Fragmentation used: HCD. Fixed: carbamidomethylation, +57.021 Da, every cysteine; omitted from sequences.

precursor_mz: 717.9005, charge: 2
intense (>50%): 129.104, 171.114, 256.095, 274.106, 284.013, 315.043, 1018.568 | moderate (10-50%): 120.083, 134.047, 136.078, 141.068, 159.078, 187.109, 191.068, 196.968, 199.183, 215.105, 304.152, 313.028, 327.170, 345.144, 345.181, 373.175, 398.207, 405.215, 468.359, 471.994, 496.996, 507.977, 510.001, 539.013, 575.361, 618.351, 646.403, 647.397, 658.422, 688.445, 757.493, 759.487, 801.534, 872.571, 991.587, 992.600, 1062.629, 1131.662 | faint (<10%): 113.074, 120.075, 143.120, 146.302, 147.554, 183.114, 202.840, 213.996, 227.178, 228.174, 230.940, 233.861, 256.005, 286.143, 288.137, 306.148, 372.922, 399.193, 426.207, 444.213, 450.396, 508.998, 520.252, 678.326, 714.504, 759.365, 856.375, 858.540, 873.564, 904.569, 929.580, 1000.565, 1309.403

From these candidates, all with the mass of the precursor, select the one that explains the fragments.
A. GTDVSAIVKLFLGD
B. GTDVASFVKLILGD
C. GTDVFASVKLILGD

Candidate B, GTDVASFVKLILGD. Number of matched b and y ions: 8 for A, 13 for B and 11 for C.

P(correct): 0.99
Fragment assignments: 120.083 [imm F]; 134.047 [y1]; 141.068 [b2-18]; 159.078 [b2]; 191.068 [y2]; 256.095 [b3-18]; 274.106 [b3]; 286.143 [y3-18]; 288.137 [internal-ASF-18]; 304.152 [y3]; 306.148 [internal-ASF]; 345.181 [a4]; 373.175 [b4]; 405.215 [internal-VASF]; 426.207 [b5-18]; 444.213 [b5]; 468.359 [internal-KLIL]; 658.422 [y6]; 678.326 [b7]; 757.493 [y7]; 759.365 [b8-18]; 904.569 [y8]; 991.587 [y9]; 1000.565 [b10-18]; 1018.568 [b10]; 1062.629 [y10]; 1131.662 [b11]